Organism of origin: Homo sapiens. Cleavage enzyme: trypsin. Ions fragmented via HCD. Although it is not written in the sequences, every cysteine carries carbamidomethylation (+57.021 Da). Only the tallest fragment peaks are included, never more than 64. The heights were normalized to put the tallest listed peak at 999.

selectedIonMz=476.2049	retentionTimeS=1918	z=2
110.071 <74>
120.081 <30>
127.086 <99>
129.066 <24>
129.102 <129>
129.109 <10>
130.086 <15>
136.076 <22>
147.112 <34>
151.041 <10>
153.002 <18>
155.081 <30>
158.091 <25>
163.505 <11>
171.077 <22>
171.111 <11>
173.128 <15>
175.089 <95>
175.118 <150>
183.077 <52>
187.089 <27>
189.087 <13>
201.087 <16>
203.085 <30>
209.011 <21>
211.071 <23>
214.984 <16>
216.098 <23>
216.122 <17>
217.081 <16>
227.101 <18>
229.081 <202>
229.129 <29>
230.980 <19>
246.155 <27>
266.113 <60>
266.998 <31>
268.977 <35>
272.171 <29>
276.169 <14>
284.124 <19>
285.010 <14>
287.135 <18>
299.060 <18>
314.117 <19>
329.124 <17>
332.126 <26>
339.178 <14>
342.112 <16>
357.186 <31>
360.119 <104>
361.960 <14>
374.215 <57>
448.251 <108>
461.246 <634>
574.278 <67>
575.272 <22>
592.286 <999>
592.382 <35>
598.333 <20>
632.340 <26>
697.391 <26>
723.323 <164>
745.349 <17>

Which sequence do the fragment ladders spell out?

From precursor m/z 476.2049 and charge 2+, the neutral mass comes to 950.395 Da.

y series, reading in from the C-terminus, initial value water plus a proton (19.018):
y1 175.118: +156.100 = R
y2 246.155: +71.037 = A
y3 374.215: +128.060 = Q
y4 461.246: +87.031 = S
y5 592.286: +131.040 = M
y6 723.323: +131.037 = M
Step from the final y ion to the whole peptide (MH+): 228.08 = maybe M + P, or N + N; order not shown

Take a proton (1.007) as the start and read the b series from the N-terminus:
b2 229.081: +228.074 = maybe M + P, or N + N; order not shown
b3 360.119: +131.038 = M

Together the steps give [228.074 Da]MMSQAR, with each open stretch written as its mass.

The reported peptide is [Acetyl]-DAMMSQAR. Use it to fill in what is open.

[Acetyl]-DA weighs 228.075, for the gap of 228.074.
The whole peptide comes to 950.395 Da, against 950.395 measured.

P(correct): 0.99
Assignments: y1 175.118 | y2 246.155 | y3 374.215 | y4 461.246 | y5 592.286 | y6 723.323 | b2 229.081 | b3 360.119 | y1-NH3 158.091 | y2-NH3 229.129 | y3-NH3 357.186 | y5-H2O 574.278 | b2-H2O 211.071 | b3-H2O 342.112 | a2 201.087 | a3 332.126 | internal AM-CO 175.089 | internal AM 203.085 | internal SQ 216.098 | internal SQA 287.135